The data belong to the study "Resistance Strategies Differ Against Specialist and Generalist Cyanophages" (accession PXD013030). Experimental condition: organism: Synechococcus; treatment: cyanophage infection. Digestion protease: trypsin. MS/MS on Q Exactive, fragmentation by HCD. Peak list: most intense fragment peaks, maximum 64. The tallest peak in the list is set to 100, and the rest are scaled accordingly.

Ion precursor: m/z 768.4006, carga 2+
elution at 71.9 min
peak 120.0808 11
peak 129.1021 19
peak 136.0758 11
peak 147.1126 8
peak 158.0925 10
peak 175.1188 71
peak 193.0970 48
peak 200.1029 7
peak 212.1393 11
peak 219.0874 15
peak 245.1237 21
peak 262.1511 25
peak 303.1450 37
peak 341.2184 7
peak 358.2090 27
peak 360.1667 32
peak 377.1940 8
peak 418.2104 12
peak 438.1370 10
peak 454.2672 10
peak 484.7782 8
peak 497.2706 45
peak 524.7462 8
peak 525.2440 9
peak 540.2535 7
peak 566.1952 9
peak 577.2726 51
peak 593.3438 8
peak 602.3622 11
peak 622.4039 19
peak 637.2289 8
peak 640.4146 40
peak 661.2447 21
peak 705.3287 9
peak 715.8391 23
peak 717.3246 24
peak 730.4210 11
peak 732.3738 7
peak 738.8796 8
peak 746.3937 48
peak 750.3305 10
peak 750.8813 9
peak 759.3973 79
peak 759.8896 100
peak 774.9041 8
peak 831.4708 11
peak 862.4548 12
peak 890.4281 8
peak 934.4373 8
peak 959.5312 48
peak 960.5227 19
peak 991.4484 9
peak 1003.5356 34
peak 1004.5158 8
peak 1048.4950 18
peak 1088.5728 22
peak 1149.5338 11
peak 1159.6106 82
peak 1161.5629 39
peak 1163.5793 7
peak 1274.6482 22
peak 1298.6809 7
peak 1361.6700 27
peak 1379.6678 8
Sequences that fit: {"[Carbamidomethyl]-YRAEQTQGGLISR": 0.65}
Peak annotations:
136.0758 → Imm-Y
158.0925 → y1-NH3
175.1188 → y1
193.0970 → a1
245.1237 → y2-NH3
262.1511 → y2
341.2184 → GGLI internal
358.2090 → y3-NH3
360.1667 → b2-NH3
377.1940 → b2
524.7462 → b9++
525.2440 → b9++ isotope
577.2726 → b4
602.3622 → y6
705.3287 → b5
730.4210 → y7
759.3973 → p-H2O++
759.8896 → p-NH3++
831.4708 → y8
934.4373 → b7
959.5312 → y9
991.4484 → b8
1048.4950 → b9
1088.5728 → y10
1159.6106 → y11
1161.5629 → b10
1274.6482 → b11
1298.6809 → y12-NH3
1361.6700 → b12